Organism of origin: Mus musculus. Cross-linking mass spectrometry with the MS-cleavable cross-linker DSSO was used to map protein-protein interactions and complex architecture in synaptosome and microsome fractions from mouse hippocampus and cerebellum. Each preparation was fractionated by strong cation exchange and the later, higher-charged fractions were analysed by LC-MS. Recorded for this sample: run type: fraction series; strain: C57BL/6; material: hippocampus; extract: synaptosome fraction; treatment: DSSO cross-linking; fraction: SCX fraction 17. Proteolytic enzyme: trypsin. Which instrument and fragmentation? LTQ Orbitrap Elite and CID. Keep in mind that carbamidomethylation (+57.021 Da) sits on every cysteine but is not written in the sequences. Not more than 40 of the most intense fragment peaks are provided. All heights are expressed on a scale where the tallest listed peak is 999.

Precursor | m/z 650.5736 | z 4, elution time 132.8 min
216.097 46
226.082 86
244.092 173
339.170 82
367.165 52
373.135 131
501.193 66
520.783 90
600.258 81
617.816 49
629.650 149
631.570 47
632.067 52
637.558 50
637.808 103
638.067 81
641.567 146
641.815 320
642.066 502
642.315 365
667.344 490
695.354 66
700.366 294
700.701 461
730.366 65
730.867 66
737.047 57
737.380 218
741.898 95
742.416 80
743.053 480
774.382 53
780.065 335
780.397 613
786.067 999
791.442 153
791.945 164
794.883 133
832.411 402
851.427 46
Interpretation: NEEQVLNAIEAYTEHRPEITSR
Confidence: 0.90
Precursor error: -0.8 ppm; Explained intensity: 47%; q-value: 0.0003; From protein: Protein zer-1 homolog (Zer1, Q80ZJ6); Position in protein: 365-386; Species: Mus musculus; Order not shown by the fragments: N1-E2, N7-A8, A11-R22
Peak labels:
216.097 46 a2
226.082 86 b2-H2O
244.092 173 b2
339.170 82 n/a
367.165 52 n/a
373.135 131 b3
501.193 66 b4
520.783 90 n/a
600.258 81 b5
617.816 49 n/a
629.650 149 y16^3+
631.570 47 n/a
632.067 52 n/a
637.558 50 n/a
637.808 103 n/a
638.067 81 n/a
641.567 146 n/a
641.815 320 n/a
642.066 502 n/a
642.315 365 n/a
667.344 490 y17^3+
695.354 66 n/a
700.366 294 y18^3+
700.701 461 y18^3+ isotope
730.366 65 y12^2+
730.867 66 y12^2+ isotope
737.047 57 n/a
737.380 218 n/a
741.898 95 n/a
742.416 80 n/a
743.053 480 y19^3+
774.382 53 n/a
780.065 335 n/a
780.397 613 n/a
786.067 999 y20^3+
791.442 153 n/a
791.945 164 n/a
794.883 133 y13^2+
832.411 402 n/a
851.427 46 y14^2+